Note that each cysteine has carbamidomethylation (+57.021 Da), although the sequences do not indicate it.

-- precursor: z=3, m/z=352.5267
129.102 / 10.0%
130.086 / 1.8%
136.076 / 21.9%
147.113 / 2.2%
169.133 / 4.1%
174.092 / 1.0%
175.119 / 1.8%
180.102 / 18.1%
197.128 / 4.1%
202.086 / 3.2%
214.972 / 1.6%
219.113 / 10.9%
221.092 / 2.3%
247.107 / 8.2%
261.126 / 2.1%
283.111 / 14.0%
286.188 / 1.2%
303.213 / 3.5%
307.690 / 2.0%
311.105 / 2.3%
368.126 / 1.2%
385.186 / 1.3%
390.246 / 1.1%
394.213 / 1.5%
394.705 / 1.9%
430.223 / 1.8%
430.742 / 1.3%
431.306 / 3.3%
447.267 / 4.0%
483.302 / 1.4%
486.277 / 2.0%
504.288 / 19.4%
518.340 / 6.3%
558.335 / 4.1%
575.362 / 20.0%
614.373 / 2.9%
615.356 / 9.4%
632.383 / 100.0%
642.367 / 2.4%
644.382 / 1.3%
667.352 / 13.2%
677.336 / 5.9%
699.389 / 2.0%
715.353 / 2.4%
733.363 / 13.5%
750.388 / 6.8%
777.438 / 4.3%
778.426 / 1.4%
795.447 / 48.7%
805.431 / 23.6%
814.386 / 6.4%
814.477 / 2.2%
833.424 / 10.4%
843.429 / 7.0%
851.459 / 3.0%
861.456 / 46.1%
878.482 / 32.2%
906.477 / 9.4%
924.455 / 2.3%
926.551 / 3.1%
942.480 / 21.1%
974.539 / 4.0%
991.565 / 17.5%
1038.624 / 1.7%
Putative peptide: LM[Oxidation]YGGSKRK (0.99)
Modified residues: oxidation on M2 | Formula: C45H78N14O13S | Monoisotopic mass: 1054.5594 Da | Explained intensity: 54% | Bonds covered: 8 of 8 | From protein: Src-like-adapter (SLA, Q13239) | Order not shown by the fragments: none
Peak labels: 129.102: y(1)-18; 130.086: y(1)-17; 136.076: imm(Y); 147.113: y(1); 197.128: b(2)-64; 221.092: internal YG; 261.126: b(2); 283.111: internal M[Oxidation]Y-28; 286.188: y(2)-17; 303.213: y(2); 307.690: y(6)-18(2+); 311.105: internal M[Oxidation]Y; 368.126: internal M[Oxidation]YG; 431.306: y(3); 518.340: y(4); 558.335: y(5)-17; 575.362: y(5); 614.373: y(6)-18; 615.356: y(6)-17; 632.383: y(6); 777.438: y(7)-18; 778.426: y(7)-17; 795.447: y(7); 878.482: y(8)-64; 942.480: y(8)

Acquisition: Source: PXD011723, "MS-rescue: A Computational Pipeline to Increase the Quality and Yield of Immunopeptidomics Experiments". Species of origin: Homo sapiens. The sample: strain: Jurkat; material: cells; health: T-cell acute lymphoblastic leukemia; treatment: lysis with sodium deoxycholate; dose: 0.25% (w/v); extract: HLA class I immunoprecipitation (W6/32); fraction: pooled even fractions. Protease treatment was omitted before the peptides were measured. Acquisition was done on Orbitrap Fusion Lumos.